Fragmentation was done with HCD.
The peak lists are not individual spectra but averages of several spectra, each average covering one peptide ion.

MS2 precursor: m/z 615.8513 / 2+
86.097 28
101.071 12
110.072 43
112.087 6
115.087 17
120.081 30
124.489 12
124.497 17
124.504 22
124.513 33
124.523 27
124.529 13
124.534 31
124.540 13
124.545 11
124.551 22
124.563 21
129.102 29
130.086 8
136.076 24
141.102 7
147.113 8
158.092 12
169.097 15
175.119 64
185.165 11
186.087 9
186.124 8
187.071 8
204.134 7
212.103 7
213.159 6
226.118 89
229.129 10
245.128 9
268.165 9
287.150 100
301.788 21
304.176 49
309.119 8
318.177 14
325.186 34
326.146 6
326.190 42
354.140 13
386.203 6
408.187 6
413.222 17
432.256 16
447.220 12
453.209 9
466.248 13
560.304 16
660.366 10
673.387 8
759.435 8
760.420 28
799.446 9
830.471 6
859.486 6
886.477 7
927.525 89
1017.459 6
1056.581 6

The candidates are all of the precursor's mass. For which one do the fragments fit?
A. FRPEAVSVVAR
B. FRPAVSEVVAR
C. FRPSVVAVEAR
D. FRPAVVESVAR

Candidate D, FRPAVVESVAR. Ion types: b and y; matched: 6 for A, 8 for B, 5 for C and 10 for D.

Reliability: secure, 99%
Fragment annotation: [(175.119, "y(1)+"), (432.256, "y(4)+"), (660.366, "y(6)+"), (759.435, "y(7)+"), (830.471, "y(8)+"), (927.525, "y(9)+"), (304.176, "b(2)+"), (799.446, "b(7)+"), (886.477, "b(8)+"), (1056.581, "b(10)+"), (158.092, "y(1)-NH3+"), (229.129, "y(2)-NH3+"), (287.150, "b(2)-NH3+"), (268.165, "internal PAV"), (112.087, "imm. R-NH3"), (120.081, "imm. F")]